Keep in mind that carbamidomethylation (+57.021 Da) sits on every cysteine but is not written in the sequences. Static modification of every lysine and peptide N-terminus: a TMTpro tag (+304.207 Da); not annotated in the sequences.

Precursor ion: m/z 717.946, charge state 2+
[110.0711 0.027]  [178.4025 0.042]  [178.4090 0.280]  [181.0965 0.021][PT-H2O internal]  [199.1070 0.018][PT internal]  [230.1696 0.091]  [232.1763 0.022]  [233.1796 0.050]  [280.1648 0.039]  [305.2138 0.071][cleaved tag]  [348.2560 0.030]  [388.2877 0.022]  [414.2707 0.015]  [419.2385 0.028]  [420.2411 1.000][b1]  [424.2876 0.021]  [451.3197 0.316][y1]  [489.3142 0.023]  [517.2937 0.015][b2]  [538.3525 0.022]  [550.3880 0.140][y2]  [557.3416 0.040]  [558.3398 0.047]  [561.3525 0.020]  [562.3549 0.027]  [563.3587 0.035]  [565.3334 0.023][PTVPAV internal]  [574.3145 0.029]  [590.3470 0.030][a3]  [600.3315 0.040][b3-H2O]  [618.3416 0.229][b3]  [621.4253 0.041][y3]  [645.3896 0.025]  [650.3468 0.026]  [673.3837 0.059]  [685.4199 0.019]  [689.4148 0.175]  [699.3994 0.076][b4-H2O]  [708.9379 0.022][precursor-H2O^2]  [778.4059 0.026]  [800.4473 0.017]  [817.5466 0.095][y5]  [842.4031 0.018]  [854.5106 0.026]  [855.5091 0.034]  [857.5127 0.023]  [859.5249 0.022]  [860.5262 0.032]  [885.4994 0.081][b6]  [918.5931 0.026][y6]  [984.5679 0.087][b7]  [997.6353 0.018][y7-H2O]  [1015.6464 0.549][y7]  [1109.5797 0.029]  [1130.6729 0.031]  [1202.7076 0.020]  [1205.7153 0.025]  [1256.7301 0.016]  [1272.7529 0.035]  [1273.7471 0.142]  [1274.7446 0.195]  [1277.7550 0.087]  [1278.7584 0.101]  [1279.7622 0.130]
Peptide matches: {"DPTVPAVK": "firm"}
Formula: C53[13C]14H113N11[15N]4O18 | Monoisotopic mass: 1433.8739 Da | Backbone bonds with an ion: 6 of 7 | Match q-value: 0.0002 | Protein: Nesprin-2 (SYNE2, Q8WXH0) | Species: Homo sapiens | Order taken from the database: V4-P5

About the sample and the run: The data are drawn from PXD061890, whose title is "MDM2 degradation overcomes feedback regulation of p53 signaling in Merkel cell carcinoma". Biological source: Homo sapiens. Peptides were produced with trypsin as the protease. Tandem mass spectra were obtained on Orbitrap Fusion Lumos by means of HCD fragmentation.